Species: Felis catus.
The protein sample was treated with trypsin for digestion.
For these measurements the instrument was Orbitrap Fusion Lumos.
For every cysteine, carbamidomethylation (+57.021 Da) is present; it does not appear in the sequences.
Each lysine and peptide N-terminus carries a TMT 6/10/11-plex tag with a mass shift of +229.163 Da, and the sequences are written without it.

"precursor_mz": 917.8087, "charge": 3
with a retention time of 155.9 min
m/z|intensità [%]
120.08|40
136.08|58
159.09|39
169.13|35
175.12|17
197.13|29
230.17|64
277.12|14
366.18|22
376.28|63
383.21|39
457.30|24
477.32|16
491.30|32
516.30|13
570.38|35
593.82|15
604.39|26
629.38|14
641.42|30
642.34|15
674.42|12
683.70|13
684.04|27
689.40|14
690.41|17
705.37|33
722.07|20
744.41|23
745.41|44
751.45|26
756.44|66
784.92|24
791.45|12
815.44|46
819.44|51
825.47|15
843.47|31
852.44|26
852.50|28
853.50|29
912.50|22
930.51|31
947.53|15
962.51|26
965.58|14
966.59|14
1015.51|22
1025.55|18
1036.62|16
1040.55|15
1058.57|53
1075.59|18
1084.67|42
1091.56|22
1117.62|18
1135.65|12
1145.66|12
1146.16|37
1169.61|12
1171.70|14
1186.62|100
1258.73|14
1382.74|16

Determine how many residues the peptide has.
The peptide is 21 residues long.

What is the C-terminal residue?
K, that is, lysine.

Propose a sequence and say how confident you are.
SQALDAFESSDYTAAITFLDK (99%)

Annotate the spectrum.
ion	m/z
tag ion	230.17
y1	376.28
immonium Y	136.08
b6	815.44
immonium F	120.08
y2	491.30
y5 13C	853.50
y5	852.50
y4	751.45
y3	604.39
b7	962.51
b5	744.41
b8	1091.56
y7	1036.62
y6 13C	966.59
b4	629.38
y6	965.58
b3	516.30

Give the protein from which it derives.
DnaJ homolog subfamily C member 3 (DNAJC3, A0ABI7Y6E4), residues 159 to 179.

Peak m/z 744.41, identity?
m/z 744.41 represents b5, namely the first 5 residues (SQALD), charge 1+.